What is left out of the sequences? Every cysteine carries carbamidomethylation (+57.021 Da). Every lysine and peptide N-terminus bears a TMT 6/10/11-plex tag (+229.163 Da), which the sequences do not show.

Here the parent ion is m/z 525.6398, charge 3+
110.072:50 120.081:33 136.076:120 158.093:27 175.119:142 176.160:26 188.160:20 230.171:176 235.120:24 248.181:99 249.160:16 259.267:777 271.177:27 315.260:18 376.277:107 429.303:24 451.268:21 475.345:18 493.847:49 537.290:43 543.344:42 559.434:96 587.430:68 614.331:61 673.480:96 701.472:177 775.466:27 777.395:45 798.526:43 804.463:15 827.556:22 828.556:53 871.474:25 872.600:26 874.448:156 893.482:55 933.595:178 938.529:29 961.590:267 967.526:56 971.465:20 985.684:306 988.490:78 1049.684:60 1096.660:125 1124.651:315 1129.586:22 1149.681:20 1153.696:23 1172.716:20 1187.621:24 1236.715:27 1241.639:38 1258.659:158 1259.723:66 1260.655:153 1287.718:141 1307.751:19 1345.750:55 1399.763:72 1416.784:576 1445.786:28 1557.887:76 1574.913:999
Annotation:
* 175.119 = y1+
* 451.268 = y3+
* 614.331 = y4+
* 777.395 = y5+
* 874.448 = y6+
* 988.490 = y7+
* 587.430 = b1+
* 701.472 = b2+
* 798.526 = b3+
* 961.590 = b4+
* 1124.651 = b5+
* 1287.718 = b6+
* 158.093 = y1-NH3+
* 271.177 = y2-NH3+
* 971.465 = y7-NH3+
* 559.434 = a1+
* 673.480 = a2+
* 933.595 = a4+
* 1096.660 = a5+
* 1259.723 = a6+
* 1574.913 = p+
* 136.076 = Y immonium
* 230.171 = whole tag
Putative peptide: KNPYYYLR (very high)
PTMs: only the fixed ones
Molecular formula: C70[13C]8H117N15[15N]2O17
Error: -3.0 ppm
Matched intensity: 51%
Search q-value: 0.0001
Protein match: Fructose-1,6-bisphosphatase class 3 (fbp, Q45597)
Residues: 498-505
Precursor neutral mass: 1573.898 Da

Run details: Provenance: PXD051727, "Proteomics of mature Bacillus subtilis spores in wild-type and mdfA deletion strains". Species: Bacillus subtilis PY79. Sample details: strain: PY79; material: mature spores; extract: high pH reversed-phase peptide fraction; fraction: 6. Protein cleavage by trypsin. MS used: Orbitrap Fusion.